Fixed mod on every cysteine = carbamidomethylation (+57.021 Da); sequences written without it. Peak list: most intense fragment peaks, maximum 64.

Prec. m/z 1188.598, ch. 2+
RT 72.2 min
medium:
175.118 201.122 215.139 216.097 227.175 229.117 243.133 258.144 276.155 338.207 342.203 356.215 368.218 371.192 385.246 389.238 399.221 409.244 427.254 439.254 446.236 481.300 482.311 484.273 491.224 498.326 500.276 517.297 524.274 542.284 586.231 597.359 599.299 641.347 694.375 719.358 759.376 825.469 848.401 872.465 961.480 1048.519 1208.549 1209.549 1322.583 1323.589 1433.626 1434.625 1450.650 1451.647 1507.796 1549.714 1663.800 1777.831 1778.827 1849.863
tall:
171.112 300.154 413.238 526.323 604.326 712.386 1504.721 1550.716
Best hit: (pyro)-QAPQTIHLPSGEVLDVFDAAER
Conf.: tentative
Next best: nothing close
Neutral mass: 2375.181 Da
Assigned peaks: 1504.721 -> y14 | 759.376 -> b7 | 491.224 -> b5-H2O | 446.236 -> y4 | 175.118 -> y1 | 872.465 -> b8

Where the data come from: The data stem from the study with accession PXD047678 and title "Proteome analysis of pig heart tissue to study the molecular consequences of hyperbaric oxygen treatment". This sample is of Sus scrofa domesticus origin. Recorded for this sample: material: heart tissue (left ventricle); treatment: control (normobaric ventilation); extract: Triton X-100 insoluble pellet (myofilaments). Protease for the digest: trypsin. Instrument and fragmentation method: Q Exactive, HCD.